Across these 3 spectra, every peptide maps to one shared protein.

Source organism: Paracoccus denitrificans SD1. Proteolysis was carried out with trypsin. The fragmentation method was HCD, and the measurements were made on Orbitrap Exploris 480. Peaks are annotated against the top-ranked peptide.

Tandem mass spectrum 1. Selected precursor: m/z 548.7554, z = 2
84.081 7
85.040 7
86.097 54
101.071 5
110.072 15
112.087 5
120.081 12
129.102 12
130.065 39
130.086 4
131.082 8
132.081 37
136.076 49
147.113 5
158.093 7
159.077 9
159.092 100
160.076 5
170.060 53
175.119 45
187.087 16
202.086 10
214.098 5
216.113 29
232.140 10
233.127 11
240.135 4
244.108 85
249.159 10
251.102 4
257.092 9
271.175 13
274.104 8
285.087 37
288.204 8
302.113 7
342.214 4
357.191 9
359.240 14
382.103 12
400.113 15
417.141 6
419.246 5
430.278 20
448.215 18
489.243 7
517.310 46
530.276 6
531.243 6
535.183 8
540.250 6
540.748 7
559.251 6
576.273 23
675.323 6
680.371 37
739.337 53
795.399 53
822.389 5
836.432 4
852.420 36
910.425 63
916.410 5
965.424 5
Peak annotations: 175.119 = y1 +R, 288.204 = y2 +I, 359.240 = y3 +A, 430.278 = y4 +A, 517.310 = y5 +S, 680.371 = y6 +Y, 795.399 = y7 +D, 910.425 = y8 +D, 302.113 = b2 +WD, 417.141 = b3 +D, 158.093 = y1-NH3, 271.175 = y2-NH3, 342.214 = y3-NH3, 131.082 = int(SA-CO), 159.077 = int(SA), 251.102 = int(YS), 86.097 = L/I immonium, 112.087 = R-NH3 immonium, 136.076 = Y immonium, 159.092 = W immonium
Proposed peptides:
  WDDYSAAIR, probability 0.99
Apparently also in the isolation window: GWLYQSEGR/2 at m/z 548.26, with 232.140 = y2, 244.108 = b2, 357.191 = b3, 448.215 = y4, 576.273 = y5, 739.337 = y6, 852.420 = y7

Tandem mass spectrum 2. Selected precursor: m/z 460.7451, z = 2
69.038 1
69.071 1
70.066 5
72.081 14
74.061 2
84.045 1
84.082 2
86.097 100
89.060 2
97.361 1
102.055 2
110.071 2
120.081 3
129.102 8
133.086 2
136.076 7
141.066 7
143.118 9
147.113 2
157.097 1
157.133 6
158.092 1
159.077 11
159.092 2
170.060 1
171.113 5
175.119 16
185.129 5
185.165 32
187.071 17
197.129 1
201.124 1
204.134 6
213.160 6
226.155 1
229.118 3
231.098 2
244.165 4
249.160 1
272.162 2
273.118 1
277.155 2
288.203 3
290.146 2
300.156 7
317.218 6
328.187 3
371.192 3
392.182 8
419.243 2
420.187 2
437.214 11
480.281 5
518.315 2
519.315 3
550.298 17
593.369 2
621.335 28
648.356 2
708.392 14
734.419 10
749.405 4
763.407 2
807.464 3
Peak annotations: 175.119 = y1 +R, 290.146 = y2 +D, 437.214 = y3 +F, 550.298 = y4 +L, 621.335 = y5 +A, 734.419 = y6 +I, 187.071 = b2 +GE, 300.156 = b3 +I, 371.192 = b4 +A, 158.092 = y1-NH3, 273.118 = y2-NH3, 420.187 = y3-NH3, 159.077 = a2, 272.162 = a3, 157.133 = int(IA-CO), 185.129 = int(IA), 84.045 = E-H2O immonium, 86.097 = L/I immonium, 102.055 = E immonium, 120.081 = F immonium
Proposed peptides:
  GEIALFDR, probability 0.99
Apparently also in the isolation window: LVDIYLGK/2 at m/z 460.78, with 147.113 = y1, 204.134 = y2, 213.160 = b2, 317.218 = y3, 328.187 = b3, 480.281 = y4, 593.369 = y5, 708.392 = y6, 807.464 = y7

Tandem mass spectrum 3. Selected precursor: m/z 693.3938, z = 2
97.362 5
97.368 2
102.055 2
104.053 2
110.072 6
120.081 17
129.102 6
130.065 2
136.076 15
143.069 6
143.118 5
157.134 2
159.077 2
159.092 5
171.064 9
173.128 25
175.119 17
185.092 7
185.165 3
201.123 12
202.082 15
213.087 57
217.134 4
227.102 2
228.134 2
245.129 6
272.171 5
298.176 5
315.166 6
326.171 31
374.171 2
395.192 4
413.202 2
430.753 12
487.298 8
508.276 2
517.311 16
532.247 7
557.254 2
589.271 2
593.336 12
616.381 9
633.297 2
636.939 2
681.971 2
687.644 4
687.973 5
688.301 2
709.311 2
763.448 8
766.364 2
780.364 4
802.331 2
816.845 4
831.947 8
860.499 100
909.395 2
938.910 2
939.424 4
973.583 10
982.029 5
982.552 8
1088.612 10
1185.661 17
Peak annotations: 175.119 = y1 +R, 517.311 = y5, 616.381 = y6 +V, 763.448 = y7 +F, 860.499 = y8 +P, 430.753 = y8(2+), 973.583 = y9 +L, 487.298 = y9(2+), 1088.612 = y10 +D, 1185.661 = y11 +P, 593.336 = y11(2+), 201.123 = b2 +SL, 298.176 = b3 +P, 413.202 = b4 +D, 395.192 = b4-H2O, 508.276 = b5-H2O, 173.128 = a2, 185.092 = int(PD-CO), 213.087 = int(PD), 217.134 = int(PF-CO), 228.134 = int(VGA), 245.129 = int(PF), 326.171 = int(LPD), 120.081 = F immonium
Proposed peptides:
  SLPDLPFVGAITR, probability 0.99

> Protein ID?
ADP/GDP-polyphosphate phosphotransferase (Pden_4500, A1BAM0).

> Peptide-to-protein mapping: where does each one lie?
SLPDLPFVGAITR (17-29), GEIALFDR (149-156), WDDYSAAIR (237-245).

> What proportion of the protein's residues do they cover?
Coverage = 30/307 residues = 10%.